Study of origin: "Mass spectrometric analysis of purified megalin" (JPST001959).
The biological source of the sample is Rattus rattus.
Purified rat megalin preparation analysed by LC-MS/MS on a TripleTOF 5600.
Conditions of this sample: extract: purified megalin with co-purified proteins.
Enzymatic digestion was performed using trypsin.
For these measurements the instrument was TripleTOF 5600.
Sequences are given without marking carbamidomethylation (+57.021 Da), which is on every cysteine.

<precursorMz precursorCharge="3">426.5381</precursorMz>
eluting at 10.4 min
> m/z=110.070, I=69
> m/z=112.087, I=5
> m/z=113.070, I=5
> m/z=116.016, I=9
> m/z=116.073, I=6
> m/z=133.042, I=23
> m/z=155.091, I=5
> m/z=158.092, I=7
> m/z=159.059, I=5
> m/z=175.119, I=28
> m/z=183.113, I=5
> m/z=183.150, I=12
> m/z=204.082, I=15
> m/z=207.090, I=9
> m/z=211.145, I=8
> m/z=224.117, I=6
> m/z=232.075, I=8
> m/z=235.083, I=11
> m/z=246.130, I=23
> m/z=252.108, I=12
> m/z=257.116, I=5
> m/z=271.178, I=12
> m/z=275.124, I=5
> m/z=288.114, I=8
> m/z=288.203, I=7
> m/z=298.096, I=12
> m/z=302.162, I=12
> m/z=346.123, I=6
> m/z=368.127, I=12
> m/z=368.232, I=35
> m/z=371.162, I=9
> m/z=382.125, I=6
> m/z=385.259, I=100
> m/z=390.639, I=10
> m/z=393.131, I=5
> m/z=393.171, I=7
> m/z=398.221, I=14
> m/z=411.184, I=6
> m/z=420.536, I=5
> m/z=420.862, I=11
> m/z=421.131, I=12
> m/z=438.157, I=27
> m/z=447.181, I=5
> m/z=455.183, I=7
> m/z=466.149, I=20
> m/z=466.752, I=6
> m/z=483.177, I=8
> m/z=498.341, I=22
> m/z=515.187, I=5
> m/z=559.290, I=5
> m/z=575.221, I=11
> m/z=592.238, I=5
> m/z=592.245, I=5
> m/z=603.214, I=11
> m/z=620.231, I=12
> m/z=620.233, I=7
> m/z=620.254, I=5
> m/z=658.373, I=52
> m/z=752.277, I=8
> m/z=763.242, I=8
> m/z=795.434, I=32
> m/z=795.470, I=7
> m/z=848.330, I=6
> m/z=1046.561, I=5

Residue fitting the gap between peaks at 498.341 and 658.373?
A residue mass of 160.031, that of cysteine (C) with carbamidomethylation, matches the observed gap of 160.032.

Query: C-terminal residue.
It is arginine (R).

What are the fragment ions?
175.119 y_1 +R; 288.203 y_2 +L; 385.259 y_3 +P; 498.341 y_4 +I; 658.373 y_5 +C; 795.434 y_6 +H; 398.221 y_6 2+; 466.752 y_7 2+ +H; 559.290 y_9 2+ +AN; 232.075 b_2 +CA; 346.123 b_3 +N; 483.177 b_4 +H; 620.233 b_5 +H; 390.639 b_6 2+ +C; 447.181 b_7 2+ +I; 158.092 y_1-NH3; 271.178 y_2-NH3; 368.232 y_3-NH3; 466.149 b_4-NH3; 603.214 b_5-NH3; 763.242 b_6-NH3; 382.125 b_6-NH3 2+; 133.042 a_1; 204.082 a_2; 455.183 a_4; 592.245 a_5; 420.536 precursor-H2O 3+; 420.862 precursor-NH3 3+; 183.150 IP-CO internal; 211.145 IP internal; 298.096 HC internal; 411.184 HCI internal; 110.070 imm H; 112.087 imm R-NH3

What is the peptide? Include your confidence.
{"CANHHCIPLR": "99%"}

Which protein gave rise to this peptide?
Low-density lipoprotein receptor-related protein 2 (Lrp2, P98158, Rattus norvegicus), residues 3729 to 3738 (shared; other genes: 1).

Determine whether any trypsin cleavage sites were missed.
No.

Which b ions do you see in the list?
b2, b3, b4, b5, b6 and b7.

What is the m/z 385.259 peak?
Assignment for m/z 385.259: y_3, i.e. the last 3 residues (PLR), charge 1+.